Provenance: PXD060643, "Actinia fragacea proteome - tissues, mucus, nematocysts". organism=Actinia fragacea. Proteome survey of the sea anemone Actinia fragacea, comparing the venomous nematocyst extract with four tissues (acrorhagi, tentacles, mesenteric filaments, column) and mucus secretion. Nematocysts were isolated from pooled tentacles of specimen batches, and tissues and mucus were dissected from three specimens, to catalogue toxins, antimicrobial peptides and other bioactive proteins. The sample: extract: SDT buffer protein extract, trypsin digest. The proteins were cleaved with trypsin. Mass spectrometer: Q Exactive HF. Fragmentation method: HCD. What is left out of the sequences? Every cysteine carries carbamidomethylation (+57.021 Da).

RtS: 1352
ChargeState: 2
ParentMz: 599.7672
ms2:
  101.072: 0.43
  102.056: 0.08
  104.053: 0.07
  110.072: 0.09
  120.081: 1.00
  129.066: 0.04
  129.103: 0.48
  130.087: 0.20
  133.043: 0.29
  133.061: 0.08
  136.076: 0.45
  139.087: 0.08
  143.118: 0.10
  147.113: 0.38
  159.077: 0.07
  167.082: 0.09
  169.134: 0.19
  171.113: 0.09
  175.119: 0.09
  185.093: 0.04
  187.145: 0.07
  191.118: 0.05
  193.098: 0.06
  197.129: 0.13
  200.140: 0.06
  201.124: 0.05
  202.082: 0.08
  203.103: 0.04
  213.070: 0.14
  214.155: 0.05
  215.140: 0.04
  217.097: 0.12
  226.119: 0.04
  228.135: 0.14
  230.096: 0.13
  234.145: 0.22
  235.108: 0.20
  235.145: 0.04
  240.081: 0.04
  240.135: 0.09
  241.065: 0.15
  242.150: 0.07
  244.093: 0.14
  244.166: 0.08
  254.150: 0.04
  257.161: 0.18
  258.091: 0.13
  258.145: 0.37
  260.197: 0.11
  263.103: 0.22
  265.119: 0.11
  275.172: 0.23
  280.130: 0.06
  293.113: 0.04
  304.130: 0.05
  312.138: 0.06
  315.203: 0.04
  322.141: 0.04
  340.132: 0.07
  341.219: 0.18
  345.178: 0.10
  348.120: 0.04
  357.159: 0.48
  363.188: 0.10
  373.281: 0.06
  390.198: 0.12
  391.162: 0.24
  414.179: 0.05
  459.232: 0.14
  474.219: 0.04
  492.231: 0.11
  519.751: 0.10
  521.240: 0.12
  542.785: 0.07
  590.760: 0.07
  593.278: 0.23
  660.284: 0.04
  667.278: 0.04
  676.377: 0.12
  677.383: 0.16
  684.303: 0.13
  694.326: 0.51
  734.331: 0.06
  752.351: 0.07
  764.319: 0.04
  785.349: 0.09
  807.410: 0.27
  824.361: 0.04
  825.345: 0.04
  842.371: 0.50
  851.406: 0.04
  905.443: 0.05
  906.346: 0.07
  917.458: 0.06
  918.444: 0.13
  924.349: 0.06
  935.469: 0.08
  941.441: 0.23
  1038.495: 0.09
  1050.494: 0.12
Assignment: CPVGTYMDQK (99%)
Mods: only the fixed ones | Molecular formula: C50H79N13O17S2 | Precursor error: +3.3 ppm | Protein match: Uncharacterized protein LOC116308701 (LOC116308701, A0A6P8J5P9) | Precursor neutral mass: 1197.520 Da | Residues the ladder does not order: none
Fragment ions: {"842.371": "y7+", "357.159": "b3+", "129.103": "y1-H2O+", "136.076": "Y immonium", "101.072": "Q immonium", "147.113": "y1+", "258.145": "y2-NH3+", "133.043": "a1+", "275.172": "y2+", "941.441": "y8+", "130.087": "y1-NH3+", "257.161": "y2-H2O+", "258.091": "b2+", "684.303": "y5+", "230.096": "a2+", "390.198": "y3+", "521.240": "y4+", "519.751": "y9++", "1038.495": "y9+", "785.349": "y6+", "104.053": "M immonium", "906.346": "b8-H2O+", "590.760": "prec-H2O++", "304.130": "GTY-H2O internal", "414.179": "b4+", "824.361": "y7-H2O+", "667.278": "y5-NH3+", "254.150": "PVG internal", "660.284": "b6-H2O+", "825.345": "y7-NH3+", "240.081": "b2-H2O+", "322.141": "GTY internal"}